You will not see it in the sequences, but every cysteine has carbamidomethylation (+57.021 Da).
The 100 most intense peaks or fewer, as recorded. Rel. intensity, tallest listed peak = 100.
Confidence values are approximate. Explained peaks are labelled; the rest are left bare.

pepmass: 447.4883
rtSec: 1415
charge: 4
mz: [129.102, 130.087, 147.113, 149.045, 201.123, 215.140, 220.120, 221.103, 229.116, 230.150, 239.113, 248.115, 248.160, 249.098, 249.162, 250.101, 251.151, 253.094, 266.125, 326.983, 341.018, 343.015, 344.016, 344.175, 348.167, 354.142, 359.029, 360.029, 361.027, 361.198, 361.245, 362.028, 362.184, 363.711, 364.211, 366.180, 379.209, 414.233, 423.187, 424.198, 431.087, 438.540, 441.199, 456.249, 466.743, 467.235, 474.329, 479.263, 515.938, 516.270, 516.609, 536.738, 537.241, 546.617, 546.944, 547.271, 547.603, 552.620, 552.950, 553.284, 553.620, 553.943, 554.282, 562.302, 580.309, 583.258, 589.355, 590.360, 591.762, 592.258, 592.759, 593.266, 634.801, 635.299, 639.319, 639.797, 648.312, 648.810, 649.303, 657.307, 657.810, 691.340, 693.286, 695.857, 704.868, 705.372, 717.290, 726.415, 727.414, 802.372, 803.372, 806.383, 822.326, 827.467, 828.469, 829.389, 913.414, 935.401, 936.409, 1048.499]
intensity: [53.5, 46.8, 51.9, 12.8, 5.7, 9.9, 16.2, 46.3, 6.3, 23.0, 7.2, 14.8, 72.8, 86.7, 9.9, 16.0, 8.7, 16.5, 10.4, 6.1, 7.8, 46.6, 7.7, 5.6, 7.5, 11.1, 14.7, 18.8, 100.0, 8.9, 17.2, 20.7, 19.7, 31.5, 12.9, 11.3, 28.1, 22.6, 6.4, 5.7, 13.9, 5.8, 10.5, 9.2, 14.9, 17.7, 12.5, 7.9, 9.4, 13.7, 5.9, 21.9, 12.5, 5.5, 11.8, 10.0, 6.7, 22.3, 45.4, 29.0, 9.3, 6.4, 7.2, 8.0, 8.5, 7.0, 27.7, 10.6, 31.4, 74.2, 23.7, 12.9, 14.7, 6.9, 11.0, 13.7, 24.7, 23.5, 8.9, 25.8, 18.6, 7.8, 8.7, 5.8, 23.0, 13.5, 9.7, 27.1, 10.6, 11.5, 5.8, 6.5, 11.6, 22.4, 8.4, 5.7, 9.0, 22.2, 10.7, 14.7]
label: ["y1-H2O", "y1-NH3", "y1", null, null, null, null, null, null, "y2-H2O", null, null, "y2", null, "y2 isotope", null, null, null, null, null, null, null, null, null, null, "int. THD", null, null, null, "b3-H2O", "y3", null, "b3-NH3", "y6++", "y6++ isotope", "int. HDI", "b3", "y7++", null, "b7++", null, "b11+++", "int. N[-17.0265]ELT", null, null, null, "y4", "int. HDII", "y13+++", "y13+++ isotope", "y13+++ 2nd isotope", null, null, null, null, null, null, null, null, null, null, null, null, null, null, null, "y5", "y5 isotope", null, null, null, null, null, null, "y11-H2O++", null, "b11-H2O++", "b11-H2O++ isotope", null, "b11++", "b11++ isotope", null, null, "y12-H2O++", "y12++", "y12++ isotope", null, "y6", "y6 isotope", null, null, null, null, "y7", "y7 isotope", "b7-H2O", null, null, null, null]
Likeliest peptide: LQHLEN[-17.0265]ELTHDIITK - 0.70

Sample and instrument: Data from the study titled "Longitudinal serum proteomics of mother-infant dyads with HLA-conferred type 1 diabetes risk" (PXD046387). The sample comes from Homo sapiens. Sample details: material: serum; clinical group: HLA-conferred type 1 diabetes risk; time: time of delivery. Protein digestion was performed with trypsin. Instrument = Q Exactive HF; fragmentation = HCD.